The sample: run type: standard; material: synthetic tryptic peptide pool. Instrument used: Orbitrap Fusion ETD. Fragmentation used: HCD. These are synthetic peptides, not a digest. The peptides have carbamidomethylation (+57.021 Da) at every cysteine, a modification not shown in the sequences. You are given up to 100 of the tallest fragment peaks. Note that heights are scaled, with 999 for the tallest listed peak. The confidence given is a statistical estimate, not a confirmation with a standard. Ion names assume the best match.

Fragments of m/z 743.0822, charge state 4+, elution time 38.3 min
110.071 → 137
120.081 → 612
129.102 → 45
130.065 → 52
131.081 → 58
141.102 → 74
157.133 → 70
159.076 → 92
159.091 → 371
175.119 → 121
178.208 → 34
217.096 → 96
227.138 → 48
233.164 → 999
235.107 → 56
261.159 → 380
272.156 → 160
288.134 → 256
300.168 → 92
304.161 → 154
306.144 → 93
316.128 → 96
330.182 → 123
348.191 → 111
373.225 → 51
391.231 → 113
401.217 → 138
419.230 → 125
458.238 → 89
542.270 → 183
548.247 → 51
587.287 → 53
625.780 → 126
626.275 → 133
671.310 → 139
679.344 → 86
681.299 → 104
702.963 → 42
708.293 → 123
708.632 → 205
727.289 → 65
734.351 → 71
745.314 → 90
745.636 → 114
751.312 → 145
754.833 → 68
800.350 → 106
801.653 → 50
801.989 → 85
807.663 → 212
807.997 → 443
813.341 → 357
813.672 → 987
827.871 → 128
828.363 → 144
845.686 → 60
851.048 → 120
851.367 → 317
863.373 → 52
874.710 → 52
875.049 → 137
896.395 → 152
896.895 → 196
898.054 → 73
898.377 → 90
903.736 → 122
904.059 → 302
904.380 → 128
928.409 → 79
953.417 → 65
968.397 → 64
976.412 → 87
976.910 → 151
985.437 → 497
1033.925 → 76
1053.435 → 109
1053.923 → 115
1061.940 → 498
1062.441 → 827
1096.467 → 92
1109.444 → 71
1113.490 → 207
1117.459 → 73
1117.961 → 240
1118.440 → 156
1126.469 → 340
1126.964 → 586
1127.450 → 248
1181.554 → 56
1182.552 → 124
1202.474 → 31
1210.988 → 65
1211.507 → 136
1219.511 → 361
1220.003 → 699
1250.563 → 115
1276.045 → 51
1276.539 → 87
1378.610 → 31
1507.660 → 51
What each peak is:
H immonium 110.071
F immonium 120.081
internal SA-CO 131.081
internal SA 159.076
W immonium 159.091
y1 175.119
internal FS-H2O 217.096
a2 233.164
internal FS 235.107
b2 261.159
internal SAI 272.156
internal WE-CO 288.134
internal IW 300.168
internal FSA 306.144
internal WE 316.128
b3-H2O 330.182
b3 348.191
a4 391.231
b4-H2O 401.217
b4 419.230
internal SAIW 458.238
y4 542.270
y9-H2O^2 548.247
y10^2 625.780
y10^2 iso1 626.275
y5 671.310
b17^3 681.299
y17^3 708.293
y17^3 iso1 708.632
y12-H2O^2 745.314
y18^3 751.312
y6 800.350
y19^3 813.341
y19^3 iso1 813.672
y13^2 827.871
y13^2 iso1 828.363
y20^3 851.048
b14-H2O^2 851.367
y21^3 874.710
y21^3 iso1 875.049
y14^2 896.395
y14^2 iso1 896.895
y22^3 903.736
y22^3 iso1 904.059
y22^3 iso2 904.380
y7 928.409
y8-NH3 968.397
y15^2 976.412
y15^2 iso1 976.910
y8 985.437
y17-NH3^2 1053.435
y17-NH3^2 iso1 1053.923
y17^2 1061.940
y17^2 iso1 1062.441
y9-NH3 1096.467
y9 1113.490
y18-H2O^2 1117.459
y18-NH3^2 1117.961
y18^2 1126.469
y18^2 iso1 1126.964
y18^2 iso2 1127.450
y19-NH3^2 1210.988
y19-NH3^2 iso1 1211.507
y19^2 1219.511
y19^2 iso1 1220.003
y10 1250.563
y20^2 1276.045
y20^2 iso1 1276.539
y11 1378.610
y12 1507.660
Best hit: IFSAIWEGNCHFEQHQGQEEGYFR - 0.99
Modified residues: only the fixed ones
Formula: C133H181N37O40S
Bond coverage: 19 of 23
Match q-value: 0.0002
Neutral mass: 2968.300 Da
Order taken from the database: I1-F2, G8-N9, G21-F23